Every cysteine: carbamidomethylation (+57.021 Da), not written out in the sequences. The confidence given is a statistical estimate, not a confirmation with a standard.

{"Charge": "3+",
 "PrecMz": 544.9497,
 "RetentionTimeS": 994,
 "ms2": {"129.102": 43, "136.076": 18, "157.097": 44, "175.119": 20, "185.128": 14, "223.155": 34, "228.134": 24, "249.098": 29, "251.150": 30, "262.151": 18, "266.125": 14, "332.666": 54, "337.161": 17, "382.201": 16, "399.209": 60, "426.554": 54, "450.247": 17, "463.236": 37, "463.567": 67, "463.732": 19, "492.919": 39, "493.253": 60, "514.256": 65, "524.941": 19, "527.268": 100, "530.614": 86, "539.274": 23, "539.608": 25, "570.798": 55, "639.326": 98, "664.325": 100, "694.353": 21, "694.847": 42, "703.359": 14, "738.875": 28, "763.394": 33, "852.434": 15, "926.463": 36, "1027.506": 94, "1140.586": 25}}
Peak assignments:
175.119,y1
262.151,y2
399.209,y3
527.268,y4
664.325,y5
332.666,y5 2+
763.394,y6
382.201,y6 2+
926.463,y7
463.732,y7 2+
1027.506,y8
514.256,y8 2+
1140.586,y9
570.798,y9 2+
639.326,y10 2+
426.554,y10 3+
703.359,y11 2+
738.875,y12 2+
492.919,y12 3+
157.097,b1
228.134,b2
493.253,b4
694.353,y11-H2O 2+
694.847,y11-NH3 2+
852.434,b7-H2O
129.102,a1
539.274,precursor-NH3 3+
223.155,internal HI-CO
251.150,internal HI
266.125,internal QH
337.161,internal AQH
450.247,internal AQHI
136.076,immonium Y
539.608,precursor-NH3 3+ 13C
Plausible peptides:
1) [Carbamyl]-LAQHITYVHQHSR (confidence 0.99)
PTMs: carbamylation on the N-terminus
Elemental formula: C71H109N25O20
Monoisotopic mass: 1631.8281 Da
Bond coverage: 12 of 12
Protein: DNA replication licensing factor MCM7 (MCM7, P33993)
Organism: Homo sapiens

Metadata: Species: Homo sapiens. Conditions of this sample: run type: fraction series; strain: HEK293; material: cells; fraction: 18. Cleaved with trypsin. The data were collected using HCD fragmentation.